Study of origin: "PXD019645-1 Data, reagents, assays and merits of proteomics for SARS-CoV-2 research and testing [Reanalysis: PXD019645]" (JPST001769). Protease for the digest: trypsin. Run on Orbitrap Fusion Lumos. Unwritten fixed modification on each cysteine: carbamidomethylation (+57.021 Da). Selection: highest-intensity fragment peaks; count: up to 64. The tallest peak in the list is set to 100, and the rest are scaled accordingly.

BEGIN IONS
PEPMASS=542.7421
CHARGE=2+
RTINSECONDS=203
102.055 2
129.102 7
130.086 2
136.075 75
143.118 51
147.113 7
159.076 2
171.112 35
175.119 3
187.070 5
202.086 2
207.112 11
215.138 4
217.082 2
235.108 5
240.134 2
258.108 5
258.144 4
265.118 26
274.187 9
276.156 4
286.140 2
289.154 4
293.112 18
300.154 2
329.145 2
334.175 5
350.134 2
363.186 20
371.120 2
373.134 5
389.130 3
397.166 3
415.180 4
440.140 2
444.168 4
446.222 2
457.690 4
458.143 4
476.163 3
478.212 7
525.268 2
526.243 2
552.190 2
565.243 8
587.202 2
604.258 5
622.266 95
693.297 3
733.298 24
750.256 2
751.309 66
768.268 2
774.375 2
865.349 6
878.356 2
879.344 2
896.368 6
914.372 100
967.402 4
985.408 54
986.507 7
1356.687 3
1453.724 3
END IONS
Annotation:
ion	m/z
y1	147.113
y2	276.156
y3	363.186
y4	478.212
y5	565.243
y6	622.266
y7	751.309
y8	914.372
y8++	457.690
y9	985.408
b2	171.112
b3	334.175
y1-H2O	129.102
y1-NH3	130.086
y2-H2O	258.144
y6-H2O	604.258
y7-H2O	733.298
y8-H2O	896.368
y9-H2O	967.402
a2	143.118
internal-EG-CO	159.076
internal-EG	187.070
internal-AY-CO	207.112
internal-SE	217.082
internal-AY	235.108
internal-YE-CO	265.118
internal-YE	293.112
internal-YEG	350.134
internal-EGSD	389.130
immonium E	102.055
immonium Y	136.075
Sequence: VAYEGSDSEK
ID confidence: 99%
Modifications: none
Elemental formula: C45H69N11O20
Monoisotopic mass: 1083.4720 Da
Error: -2.2 ppm
Backbone bonds with an ion: 9 of 9
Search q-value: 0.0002
Observed mass: 1083.470 Da
Residues whose order the peaks leave open: none